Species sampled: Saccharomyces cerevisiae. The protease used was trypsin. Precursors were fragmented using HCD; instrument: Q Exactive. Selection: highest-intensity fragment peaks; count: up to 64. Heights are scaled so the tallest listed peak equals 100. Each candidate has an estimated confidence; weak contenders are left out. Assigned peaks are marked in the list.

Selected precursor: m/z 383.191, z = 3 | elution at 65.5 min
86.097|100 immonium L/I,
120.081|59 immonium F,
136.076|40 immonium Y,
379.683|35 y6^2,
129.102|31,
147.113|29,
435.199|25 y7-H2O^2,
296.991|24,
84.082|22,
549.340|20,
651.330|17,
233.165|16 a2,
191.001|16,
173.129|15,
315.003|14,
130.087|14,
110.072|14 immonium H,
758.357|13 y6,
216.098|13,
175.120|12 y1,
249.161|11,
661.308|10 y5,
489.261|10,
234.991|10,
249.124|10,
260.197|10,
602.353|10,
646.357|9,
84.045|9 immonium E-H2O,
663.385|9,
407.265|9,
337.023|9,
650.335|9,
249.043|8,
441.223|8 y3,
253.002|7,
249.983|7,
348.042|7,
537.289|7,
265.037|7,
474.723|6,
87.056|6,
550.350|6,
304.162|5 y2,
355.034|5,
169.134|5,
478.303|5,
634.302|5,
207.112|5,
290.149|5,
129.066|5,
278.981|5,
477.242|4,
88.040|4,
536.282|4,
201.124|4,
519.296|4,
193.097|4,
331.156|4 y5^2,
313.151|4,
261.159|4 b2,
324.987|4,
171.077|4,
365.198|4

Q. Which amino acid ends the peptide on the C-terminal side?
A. It is arginine (R).

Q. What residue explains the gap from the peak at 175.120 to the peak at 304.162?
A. The match is glutamate (E): gap 129.042, residue mass 129.043.

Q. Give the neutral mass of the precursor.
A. Applying (m/z − 1.00728) × 3 yields 1146.551 Da.

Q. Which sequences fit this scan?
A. LFEPGYHER 99%

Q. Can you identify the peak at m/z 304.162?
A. The ion observed at m/z 304.162 is y2. It represents the last 2 residues (ER), charge 1+.

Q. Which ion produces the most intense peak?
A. It is immonium L/I at m/z 86.097: the immonium ion of leucine or isoleucine.

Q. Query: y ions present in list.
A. y1, y2, y3, y5 and y6.

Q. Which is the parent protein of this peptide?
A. 5'-3' exoribonuclease 2 (RAT1, Q02792), residues 599 to 607.